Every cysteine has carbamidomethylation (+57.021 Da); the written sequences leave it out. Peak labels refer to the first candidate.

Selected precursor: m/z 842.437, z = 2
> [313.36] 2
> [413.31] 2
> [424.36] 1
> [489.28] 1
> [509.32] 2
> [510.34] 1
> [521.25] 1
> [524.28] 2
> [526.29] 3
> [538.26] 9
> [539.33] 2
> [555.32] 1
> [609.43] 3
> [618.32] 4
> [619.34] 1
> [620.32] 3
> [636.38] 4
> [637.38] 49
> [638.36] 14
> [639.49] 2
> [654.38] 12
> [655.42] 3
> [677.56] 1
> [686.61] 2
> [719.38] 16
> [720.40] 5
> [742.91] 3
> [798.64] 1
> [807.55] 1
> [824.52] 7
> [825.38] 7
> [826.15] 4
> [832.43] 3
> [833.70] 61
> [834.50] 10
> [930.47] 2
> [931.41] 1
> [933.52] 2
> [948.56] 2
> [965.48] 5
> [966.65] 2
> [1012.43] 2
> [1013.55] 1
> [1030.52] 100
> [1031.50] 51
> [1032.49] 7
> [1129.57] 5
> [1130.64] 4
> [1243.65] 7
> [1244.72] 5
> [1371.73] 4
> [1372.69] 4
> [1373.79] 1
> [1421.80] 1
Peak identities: 489.28 y4 | 618.32 y5 +E | 719.38 y6 +T | 832.43 y7 +I | 1030.52 y9 +PT | 1129.57 y10 +V | 1243.65 y11 +N | 1371.73 y12 +Q | 686.61 y12(2+) | 742.91 y13(2+) +I | 555.32 b5 | 654.38 b6 +V | 965.48 b9 +PTI | 1012.43 y9-18 | 538.26 b5-17 | 636.38 b6-18 | 637.38 b6-17 | 824.52 a8 | 833.70 precursor-18(2+) | 539.33 b5-17 13C | 619.34 y5 13C | 638.36 b6-17 13C | 655.42 b6 13C | 720.40 y6 13C | 966.65 b9 13C | 1031.50 y9 13C | 1130.64 y10 13C | 1244.72 y11 13C
First choice: QAIQNVPTITEQDAR [0.99]
PTMs: none; Precursor neutral mass: 1682.859 Da

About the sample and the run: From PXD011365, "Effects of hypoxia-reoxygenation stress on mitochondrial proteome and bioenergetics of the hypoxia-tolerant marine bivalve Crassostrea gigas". Organism(s): Magallana gigas. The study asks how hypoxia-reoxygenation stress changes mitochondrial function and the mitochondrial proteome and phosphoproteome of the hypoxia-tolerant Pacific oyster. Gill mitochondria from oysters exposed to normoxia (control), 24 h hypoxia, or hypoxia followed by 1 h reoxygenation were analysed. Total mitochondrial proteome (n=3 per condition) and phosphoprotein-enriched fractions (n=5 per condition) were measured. Digestion protease: trypsin. Fragments were measured at unit resolution, so match them within 0.5 m/z.